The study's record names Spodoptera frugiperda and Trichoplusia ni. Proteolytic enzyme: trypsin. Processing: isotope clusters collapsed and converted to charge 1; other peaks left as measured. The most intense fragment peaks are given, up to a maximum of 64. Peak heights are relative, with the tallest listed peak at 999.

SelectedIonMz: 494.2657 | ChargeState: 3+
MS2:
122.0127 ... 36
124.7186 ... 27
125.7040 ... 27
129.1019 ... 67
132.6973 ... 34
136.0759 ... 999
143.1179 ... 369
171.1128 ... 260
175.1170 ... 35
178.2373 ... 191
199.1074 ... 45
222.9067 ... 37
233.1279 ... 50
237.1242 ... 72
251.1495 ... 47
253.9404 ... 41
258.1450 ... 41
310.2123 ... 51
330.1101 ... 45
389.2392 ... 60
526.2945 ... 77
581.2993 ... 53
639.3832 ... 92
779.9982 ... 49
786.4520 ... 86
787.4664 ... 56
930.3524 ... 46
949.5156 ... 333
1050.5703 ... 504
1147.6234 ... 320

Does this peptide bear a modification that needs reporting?
No, none.

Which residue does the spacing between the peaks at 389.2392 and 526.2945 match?
Subtraction gives 137.0553, which matches the residue mass of histidine (H) (137.0589).

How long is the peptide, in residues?
Length: 12 residues.

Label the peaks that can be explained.
y3 = 389.2392, y4 = 526.2945, y5 = 639.3832, y6 = 786.4520, y7 = 949.5156, y8 = 1050.5703, y9 = 1147.6234, b2 = 171.1128, y1-H2O = 129.1019, y2-H2O = 258.1450, a2 = 143.1179, internal-PT = 199.1074, internal-LH = 251.1495, imm. Y = 136.0759

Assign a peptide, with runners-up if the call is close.
GLYPTYFLHLEK
Confidence: 0.99